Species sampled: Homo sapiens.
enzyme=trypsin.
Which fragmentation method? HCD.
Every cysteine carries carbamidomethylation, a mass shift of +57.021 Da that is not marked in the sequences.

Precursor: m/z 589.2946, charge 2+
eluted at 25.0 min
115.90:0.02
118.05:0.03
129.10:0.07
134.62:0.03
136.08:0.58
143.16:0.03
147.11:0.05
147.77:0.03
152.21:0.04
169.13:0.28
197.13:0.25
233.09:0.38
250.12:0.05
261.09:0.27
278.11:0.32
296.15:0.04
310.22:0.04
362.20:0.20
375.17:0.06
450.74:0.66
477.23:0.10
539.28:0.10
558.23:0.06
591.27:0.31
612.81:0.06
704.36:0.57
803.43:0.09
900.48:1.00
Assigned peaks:
147.11,y1 +K
362.20,y3 +SQ
477.23,y4 +D
591.27,y5 +N
704.36,y6 +L
803.43,y7 +V
900.48,y8 +P
450.74,y8^2
278.11,b2 +YN
375.17,b3 +P
129.10,y1-18
261.09,b2-17
250.12,a2
169.13,internal PV-28
197.13,internal PV
539.28,internal PVLND
136.08,Y immonium
Peptide call: YNPVLNDSQK (0.99)
Modified residues: none
Formula: C51H80N14O18
Precursor mass error: -2.4 ppm
Explained intensity: 87%
Bond coverage: 7 of 9
Precursor neutral mass: 1176.575 Da
Residues the ladder does not order: Y1-N2, S8-Q9